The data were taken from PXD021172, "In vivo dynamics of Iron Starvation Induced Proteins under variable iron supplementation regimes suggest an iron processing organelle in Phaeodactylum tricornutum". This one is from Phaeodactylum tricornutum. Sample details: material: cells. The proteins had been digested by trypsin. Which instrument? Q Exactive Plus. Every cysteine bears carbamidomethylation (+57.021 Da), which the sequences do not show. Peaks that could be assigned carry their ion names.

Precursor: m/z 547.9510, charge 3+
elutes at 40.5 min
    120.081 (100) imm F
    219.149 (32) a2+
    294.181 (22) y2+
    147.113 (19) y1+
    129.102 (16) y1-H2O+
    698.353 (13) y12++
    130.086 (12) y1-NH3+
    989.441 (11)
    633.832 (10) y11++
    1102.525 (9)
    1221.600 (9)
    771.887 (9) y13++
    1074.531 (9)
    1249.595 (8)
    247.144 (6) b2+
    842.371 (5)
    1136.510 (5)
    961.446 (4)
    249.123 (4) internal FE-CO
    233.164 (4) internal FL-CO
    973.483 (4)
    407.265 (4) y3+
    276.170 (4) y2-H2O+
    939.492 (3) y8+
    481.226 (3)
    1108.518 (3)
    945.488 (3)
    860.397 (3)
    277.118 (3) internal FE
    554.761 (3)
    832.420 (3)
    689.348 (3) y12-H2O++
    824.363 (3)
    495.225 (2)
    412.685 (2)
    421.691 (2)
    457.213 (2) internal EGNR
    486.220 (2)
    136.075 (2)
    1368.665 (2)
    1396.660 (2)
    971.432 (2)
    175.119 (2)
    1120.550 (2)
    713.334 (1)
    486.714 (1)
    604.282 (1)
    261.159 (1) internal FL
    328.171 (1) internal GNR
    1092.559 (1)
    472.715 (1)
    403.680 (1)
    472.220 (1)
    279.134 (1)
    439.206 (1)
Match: VFEGNRPSNSFLFK, probability 99%
Modified residues: none
Calculated mass: 1640.8311 Da
Precursor error: +0.0 ppm
Explained intensity: 70%
Backbone bonds with an ion: 7 of 13
Taxon: Phaeodactylum tricornutum
Neutral mass: 1640.831 Da